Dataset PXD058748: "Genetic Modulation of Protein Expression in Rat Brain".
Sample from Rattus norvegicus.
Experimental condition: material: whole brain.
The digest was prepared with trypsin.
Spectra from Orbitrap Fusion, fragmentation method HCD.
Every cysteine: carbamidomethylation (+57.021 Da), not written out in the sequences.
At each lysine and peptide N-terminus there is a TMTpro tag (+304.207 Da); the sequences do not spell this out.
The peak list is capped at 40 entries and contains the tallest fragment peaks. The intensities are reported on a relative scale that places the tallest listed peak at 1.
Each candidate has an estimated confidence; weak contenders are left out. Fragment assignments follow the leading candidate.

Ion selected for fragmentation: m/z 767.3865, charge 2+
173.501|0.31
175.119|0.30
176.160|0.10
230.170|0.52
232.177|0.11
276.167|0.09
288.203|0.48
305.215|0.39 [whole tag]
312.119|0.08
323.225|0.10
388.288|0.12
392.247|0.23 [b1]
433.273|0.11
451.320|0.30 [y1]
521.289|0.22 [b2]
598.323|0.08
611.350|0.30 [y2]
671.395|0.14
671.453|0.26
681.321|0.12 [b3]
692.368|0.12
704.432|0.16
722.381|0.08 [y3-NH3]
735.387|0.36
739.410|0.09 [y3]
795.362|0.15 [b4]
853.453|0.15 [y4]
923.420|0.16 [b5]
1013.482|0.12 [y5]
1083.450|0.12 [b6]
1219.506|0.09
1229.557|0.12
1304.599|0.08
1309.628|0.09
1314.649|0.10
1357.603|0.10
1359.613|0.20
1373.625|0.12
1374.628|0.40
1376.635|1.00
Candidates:
#1 SECNQCK - 0.99
PTMs: only the fixed ones | Chemical formula: C49[13C]14H106N14[15N]4O21S2 | Theoretical neutral mass: 1532.7572 Da | Precursor mass error: +0.8 ppm | Matched intensity: 30% | Backbone bonds with an ion: 6 of 6 | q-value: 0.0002 | Observed mass: 1532.758 Da | Residues the ladder does not order: none